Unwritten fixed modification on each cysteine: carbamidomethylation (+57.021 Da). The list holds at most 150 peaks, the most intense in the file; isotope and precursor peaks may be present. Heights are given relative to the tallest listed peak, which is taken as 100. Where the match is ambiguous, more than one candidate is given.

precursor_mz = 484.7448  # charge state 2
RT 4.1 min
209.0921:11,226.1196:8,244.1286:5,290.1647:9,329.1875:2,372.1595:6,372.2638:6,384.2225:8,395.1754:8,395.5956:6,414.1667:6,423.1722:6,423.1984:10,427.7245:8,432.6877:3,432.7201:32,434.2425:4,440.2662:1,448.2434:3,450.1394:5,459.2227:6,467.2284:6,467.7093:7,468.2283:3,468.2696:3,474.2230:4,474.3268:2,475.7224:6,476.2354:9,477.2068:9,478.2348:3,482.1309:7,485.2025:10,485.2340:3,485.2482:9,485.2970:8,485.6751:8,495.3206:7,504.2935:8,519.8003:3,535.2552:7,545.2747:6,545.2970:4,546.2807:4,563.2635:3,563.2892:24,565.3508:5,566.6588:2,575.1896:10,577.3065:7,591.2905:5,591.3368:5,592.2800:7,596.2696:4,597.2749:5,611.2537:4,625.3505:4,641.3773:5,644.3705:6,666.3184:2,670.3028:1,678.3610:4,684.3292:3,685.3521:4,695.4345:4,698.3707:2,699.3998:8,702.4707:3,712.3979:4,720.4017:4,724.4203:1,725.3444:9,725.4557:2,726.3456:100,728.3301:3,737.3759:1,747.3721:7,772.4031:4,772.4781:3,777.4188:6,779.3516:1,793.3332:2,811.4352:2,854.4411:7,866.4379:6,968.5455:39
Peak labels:
434.2425 → y4
726.3456 → y6 +YE
854.4411 → y7 +K
427.7245 → y7++
535.2552 → b4
545.2747 → y5-H2O
226.1196 → b2-NH3
476.2354 → p-NH3++
546.2807 → y5-H2O isotope
Likeliest peptide: NKYESTAR
Certainty: 95%
Modifications: none
Chemical formula: C40H65N13O15
Mass error: +2.8 ppm
Cleavages seen: 3 of 7

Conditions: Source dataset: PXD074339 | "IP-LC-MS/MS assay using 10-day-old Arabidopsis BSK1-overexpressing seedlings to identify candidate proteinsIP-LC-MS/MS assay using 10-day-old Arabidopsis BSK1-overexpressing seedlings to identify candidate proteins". Biological source: Arabidopsis thaliana. The study seeks proteins that interact with the kinase BSK1 in Arabidopsis. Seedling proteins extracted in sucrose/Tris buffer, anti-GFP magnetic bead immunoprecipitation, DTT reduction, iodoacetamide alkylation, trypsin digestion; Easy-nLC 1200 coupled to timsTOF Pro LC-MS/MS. Experimental condition: material: seedlings; time: 10 days; extract: anti-GFP immunoprecipitation. Enzymatic digestion was performed using trypsin. MS2 spectra: CID, acquired on timsTOF Pro.